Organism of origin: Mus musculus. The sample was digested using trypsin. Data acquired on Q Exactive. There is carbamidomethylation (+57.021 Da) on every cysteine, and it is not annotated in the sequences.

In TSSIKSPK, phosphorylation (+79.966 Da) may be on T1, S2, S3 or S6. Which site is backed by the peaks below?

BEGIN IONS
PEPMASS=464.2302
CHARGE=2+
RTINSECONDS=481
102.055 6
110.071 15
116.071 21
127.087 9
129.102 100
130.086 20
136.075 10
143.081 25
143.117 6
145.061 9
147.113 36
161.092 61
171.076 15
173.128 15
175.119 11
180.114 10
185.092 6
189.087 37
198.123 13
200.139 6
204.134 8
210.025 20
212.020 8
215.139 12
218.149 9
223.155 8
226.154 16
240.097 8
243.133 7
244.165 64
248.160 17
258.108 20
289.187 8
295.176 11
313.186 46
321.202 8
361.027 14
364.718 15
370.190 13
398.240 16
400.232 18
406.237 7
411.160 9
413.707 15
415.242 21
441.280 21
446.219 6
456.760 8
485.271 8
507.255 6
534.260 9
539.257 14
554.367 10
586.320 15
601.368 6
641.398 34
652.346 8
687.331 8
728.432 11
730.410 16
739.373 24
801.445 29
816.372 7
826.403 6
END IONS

Agreement with y3 at 411.160, y4 at 539.257 and y5 at 652.346 is found for S6 but not for S3. Judged by b2 at 189.087, y4 at 539.257 and y6 at 739.373, the fit is to S6 and not to S2. The signal assigned to b2 at 189.087, y7^2 at 413.707 and y6 at 739.373 is compatible with S6 and not with T1. TSSIKS[+79.9663]PK, modified at S6.

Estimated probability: 99%
Fragment ions: y1-18 at 129.10, y1-17 at 130.09, y1 at 147.11, a2 at 161.09, b2-18 at 171.08, b2 at 189.09, y2-18 at 226.15, y2 at 244.17, b3-18 at 258.11, y3-98 at 313.19, y6-98^2 at 321.20, y7-98^2 at 364.72, y6^2 at 370.19, y3 at 411.16, y7^2 at 413.71, prec-98^2 at 415.24, y4-98 at 441.28, y4 at 539.26, y5-98 at 554.37, b6-98 at 586.32, y6-98 at 641.40, y5 at 652.35, y7-98 at 728.43, y6 at 739.37, y7 at 826.40